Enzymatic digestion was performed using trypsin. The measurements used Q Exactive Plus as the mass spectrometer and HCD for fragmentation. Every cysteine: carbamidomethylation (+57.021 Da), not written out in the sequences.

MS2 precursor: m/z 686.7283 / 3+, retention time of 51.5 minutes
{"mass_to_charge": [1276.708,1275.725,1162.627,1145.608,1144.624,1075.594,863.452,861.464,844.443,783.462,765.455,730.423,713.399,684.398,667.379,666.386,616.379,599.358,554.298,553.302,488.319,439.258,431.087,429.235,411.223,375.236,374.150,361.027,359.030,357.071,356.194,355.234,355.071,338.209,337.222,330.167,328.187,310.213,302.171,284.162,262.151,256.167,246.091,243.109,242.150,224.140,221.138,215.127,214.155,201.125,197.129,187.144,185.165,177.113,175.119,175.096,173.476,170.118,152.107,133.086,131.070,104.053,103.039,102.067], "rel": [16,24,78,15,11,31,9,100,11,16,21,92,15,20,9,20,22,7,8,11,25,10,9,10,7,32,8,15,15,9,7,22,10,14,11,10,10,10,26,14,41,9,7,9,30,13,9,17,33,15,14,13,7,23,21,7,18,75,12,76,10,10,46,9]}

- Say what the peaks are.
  {"imm M": 104.053, "y1": 175.119, "int(IS)": 201.125, "a2": 214.155, "b2-H2O": 224.140, "b2": 242.150, "int(NQ)": 243.109, "int(MN)": 246.091, "y2": 262.151, "int(SK(+86.04)-H2O)": 284.162, "int(SK(+86.04))": 302.171, "int(DLV)": 328.187, "int(ITD)": 330.167, "b3-H2O": 337.222, "b3-NH3": 338.209, "b3": 355.234, "int(NQL)": 356.194, "int(MNQ)": 374.150, "y3": 375.236, "int(TDLV)": 429.235, "b4-NH3": 439.258, "y4": 488.319, "b5-H2O": 553.302, "b10^2": 599.358, "y5": 616.379, "b6-H2O": 666.386, "b6": 684.398, "y6-NH3": 713.399, "y6": 730.423, "b7-H2O": 765.455, "b7": 783.462, "y7-NH3": 844.443, "y7": 861.464, "y8": 1075.594, "y9-H2O": 1144.624, "y9-NH3": 1145.608, "y9": 1162.627}

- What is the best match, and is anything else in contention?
  QLITDLVISK(+86.04)MNQLLSR
ID confidence: probable, 90%
Also possible: n/a